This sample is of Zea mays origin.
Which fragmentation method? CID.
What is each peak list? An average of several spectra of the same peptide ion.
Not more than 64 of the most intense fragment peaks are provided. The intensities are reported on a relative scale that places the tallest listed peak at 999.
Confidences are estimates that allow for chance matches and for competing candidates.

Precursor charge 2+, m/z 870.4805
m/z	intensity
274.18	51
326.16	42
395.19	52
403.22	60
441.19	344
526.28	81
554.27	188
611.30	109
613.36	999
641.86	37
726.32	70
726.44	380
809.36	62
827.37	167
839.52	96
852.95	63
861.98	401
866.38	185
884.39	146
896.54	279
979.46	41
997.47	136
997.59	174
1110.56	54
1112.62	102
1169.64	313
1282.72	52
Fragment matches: 274.18 (y2), 403.22 (y3), 613.36 (y5), 726.44 (y6), 839.52 (y7), 896.54 (y8), 997.59 (y9), 1112.62 (y10), 1169.64 (y11), 1282.72 (y12), 641.86 (y12^2+), 326.16 (b3-NH3), 441.19 (b4-NH3), 554.27 (b5-NH3), 611.30 (b6-NH3), 726.32 (b7-NH3), 827.37 (b8-NH3), 884.39 (b9-NH3), 997.47 (b10-NH3), 1110.56 (b11-NH3)
Match: QTLDLGDTGLLPLEVR
ID confidence: 0.99
Chemical formula: C76H130N20O26; Residues the ladder does not order: Q1-D4, P12-L13, V15-R16